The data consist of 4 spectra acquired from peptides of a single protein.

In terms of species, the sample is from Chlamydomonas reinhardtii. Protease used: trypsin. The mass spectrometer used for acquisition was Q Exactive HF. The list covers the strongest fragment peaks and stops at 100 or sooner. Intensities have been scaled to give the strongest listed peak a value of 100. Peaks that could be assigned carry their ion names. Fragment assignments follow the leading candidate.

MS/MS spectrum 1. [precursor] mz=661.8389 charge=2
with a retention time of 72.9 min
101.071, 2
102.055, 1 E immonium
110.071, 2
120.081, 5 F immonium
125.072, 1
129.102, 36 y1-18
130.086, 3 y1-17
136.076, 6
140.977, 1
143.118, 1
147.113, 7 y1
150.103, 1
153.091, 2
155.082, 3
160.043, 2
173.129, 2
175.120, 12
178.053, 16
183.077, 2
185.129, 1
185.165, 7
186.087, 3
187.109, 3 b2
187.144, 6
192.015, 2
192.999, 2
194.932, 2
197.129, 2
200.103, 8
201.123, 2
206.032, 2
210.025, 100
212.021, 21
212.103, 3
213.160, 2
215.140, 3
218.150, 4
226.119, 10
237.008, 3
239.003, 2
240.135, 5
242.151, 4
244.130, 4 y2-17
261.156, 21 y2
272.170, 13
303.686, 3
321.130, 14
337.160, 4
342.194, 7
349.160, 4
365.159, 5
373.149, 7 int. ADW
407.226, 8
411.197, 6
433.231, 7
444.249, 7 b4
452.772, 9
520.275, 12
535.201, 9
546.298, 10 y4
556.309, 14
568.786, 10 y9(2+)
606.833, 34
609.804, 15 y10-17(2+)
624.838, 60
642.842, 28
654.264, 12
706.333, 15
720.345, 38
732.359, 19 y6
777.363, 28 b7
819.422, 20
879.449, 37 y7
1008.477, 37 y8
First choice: SVKEFADWVNK [firm]

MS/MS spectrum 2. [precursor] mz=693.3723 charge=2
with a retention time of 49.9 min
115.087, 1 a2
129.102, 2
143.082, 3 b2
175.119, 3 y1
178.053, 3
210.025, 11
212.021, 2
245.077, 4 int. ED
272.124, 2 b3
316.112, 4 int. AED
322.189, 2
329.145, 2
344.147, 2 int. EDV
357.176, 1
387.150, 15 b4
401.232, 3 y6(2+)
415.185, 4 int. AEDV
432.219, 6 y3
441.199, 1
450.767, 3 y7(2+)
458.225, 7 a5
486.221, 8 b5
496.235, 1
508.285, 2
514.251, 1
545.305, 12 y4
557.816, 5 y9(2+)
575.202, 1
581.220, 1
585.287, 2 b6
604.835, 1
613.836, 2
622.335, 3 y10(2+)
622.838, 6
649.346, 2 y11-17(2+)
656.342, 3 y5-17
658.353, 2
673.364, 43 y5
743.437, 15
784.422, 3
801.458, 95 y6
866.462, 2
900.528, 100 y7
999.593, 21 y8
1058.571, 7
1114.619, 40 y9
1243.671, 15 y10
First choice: AAEDVVKQIQER [firm]

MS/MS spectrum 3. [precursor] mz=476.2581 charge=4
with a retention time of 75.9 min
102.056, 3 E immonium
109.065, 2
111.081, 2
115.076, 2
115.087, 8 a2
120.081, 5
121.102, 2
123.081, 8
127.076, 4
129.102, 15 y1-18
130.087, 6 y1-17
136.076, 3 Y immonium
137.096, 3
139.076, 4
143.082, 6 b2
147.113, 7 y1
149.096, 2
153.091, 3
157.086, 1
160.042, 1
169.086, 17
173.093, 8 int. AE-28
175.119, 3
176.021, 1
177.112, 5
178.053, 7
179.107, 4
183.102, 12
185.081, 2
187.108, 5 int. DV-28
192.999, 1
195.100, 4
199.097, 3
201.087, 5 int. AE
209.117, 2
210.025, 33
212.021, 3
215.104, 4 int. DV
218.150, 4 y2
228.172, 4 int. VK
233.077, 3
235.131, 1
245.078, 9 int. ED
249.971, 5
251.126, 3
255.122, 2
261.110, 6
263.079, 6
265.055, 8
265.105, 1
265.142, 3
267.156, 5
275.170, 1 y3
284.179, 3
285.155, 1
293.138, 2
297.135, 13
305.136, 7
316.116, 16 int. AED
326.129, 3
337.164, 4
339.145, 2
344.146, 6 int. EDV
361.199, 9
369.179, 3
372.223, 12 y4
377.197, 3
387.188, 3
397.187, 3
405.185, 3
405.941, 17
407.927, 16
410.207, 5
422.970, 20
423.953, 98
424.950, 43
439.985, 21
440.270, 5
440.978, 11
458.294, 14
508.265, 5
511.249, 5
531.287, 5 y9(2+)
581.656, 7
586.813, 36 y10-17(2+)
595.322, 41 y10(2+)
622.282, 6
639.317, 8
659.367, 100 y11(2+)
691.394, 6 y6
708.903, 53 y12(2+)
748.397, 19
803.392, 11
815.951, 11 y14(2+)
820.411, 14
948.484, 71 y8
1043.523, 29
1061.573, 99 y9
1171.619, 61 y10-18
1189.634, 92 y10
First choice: AAEDVVKQIQERYPGAK [firm]

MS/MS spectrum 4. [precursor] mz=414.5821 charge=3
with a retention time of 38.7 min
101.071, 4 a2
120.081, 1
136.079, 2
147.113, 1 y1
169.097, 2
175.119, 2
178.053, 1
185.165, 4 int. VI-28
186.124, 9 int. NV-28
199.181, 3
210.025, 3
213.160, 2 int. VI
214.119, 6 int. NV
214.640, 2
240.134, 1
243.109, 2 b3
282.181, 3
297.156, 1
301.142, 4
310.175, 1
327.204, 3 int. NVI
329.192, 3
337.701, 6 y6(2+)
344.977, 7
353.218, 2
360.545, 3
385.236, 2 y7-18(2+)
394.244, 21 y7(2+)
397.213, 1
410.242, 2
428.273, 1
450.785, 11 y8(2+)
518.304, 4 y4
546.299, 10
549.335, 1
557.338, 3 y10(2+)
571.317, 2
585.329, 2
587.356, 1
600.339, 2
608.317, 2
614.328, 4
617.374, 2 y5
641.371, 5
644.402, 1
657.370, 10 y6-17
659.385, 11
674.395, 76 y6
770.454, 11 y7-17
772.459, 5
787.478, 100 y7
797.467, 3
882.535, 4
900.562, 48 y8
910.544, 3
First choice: GANVILGVRNTK [firm]

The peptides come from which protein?
Uncharacterized protein (CHLRE_16g685400v5, A8ISA5).

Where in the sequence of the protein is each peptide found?
GANVILGVRNTK (32-43), AAEDVVKQIQER (44-55), AAEDVVKQIQERYPGAK (44-60), SVKEFADWVNK (74-84).

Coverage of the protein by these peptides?
Residue count: 40 covered of 355 total (11%).